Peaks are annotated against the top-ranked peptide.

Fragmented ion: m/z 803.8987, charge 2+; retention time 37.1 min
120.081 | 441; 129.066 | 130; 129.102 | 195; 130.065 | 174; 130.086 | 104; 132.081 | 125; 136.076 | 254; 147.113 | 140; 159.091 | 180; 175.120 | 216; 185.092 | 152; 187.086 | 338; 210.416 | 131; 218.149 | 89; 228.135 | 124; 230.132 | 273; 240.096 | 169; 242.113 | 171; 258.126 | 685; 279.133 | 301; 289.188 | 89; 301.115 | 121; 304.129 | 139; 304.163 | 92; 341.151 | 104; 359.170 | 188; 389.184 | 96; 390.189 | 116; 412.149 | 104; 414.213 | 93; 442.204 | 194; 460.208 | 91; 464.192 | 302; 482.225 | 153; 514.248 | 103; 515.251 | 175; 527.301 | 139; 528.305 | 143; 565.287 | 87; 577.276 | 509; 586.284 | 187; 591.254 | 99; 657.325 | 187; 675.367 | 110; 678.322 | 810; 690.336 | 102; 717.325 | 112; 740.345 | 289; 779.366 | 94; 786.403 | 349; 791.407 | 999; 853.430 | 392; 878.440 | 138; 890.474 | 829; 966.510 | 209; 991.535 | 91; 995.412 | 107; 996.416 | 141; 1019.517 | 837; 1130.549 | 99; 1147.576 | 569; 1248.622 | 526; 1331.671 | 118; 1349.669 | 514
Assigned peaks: 159.091 = imm(W), 175.120 = y1, 230.132 = a2, 258.126 = b2, 304.163 = y2, 359.170 = b3, 389.184 = internal WTT, 442.204 = b4-H2O, 464.192 = y3, 565.287 = y9-H2O++, 577.276 = y4, 678.322 = y5, 717.325 = b6, 791.407 = y6, 890.474 = y7, 1019.517 = y8, 1130.549 = y9-NH3, 1147.576 = y9, 1248.622 = y10, 1331.671 = y11-H2O, 1349.669 = y11
Best match: AWTTQEVITLC[Carbamidomethyl]ER (prob. 99%)
PTMs: carbamidomethylation on C11; Intensity explained: 54%; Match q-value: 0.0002; Measured neutral mass: 1605.783 Da; Stretches of unproven order: A1-W2

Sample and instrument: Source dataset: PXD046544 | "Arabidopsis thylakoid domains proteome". The sample analysed here came from Arabidopsis thaliana. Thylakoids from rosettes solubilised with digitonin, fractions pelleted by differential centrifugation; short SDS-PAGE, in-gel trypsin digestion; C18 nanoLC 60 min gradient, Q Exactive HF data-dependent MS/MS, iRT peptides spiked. Experimental condition: strain: Col-0; genotype: wild type; material: thylakoid stroma lamellae fraction. Proteins were proteolysed with trypsin. The fragments were produced by HCD.